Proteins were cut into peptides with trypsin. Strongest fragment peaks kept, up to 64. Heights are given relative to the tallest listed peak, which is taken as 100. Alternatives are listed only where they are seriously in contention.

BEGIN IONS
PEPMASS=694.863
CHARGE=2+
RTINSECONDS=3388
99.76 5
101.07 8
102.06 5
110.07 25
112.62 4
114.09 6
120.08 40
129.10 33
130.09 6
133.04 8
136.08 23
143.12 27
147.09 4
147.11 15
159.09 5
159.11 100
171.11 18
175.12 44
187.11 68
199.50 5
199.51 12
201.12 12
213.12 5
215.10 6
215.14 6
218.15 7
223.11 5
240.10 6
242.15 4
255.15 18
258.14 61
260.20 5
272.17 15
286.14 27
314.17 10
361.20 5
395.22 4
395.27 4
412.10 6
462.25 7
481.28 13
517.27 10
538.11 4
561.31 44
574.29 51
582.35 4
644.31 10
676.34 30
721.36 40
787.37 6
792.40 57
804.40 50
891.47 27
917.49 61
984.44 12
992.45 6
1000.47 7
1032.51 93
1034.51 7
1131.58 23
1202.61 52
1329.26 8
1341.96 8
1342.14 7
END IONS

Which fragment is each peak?
159.11 = a2, 1032.51 = y8, 187.11 = b2, 917.49 = y7, 258.14 = b3, 1202.61 = y10, 804.40 = y6, 175.12 = y1, 561.31 = y4, 676.34 = y5, 286.14 = internal AVD, 143.12 = internal VA-CO, 1131.58 = y9, 171.11 = internal VA, 201.12 = internal VT, 101.07 = immonium Q, 462.25 = y3, 787.37 = y6-NH3, 215.10 = internal VD, 159.09 = immonium W, 361.20 = y2, 242.15 = internal IQ

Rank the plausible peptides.
1. SVAVDIQDVTWR	0.99
Probable second peptide in the scan: NPSTLMTTSC[Carbamidomethyl]VVAFGSSAPR (3+), giving 272.17 = y2, 517.27 = y5, 574.29 = y6, 644.31 = b6, 721.36 = y7, 792.40 = y8, 891.47 = y9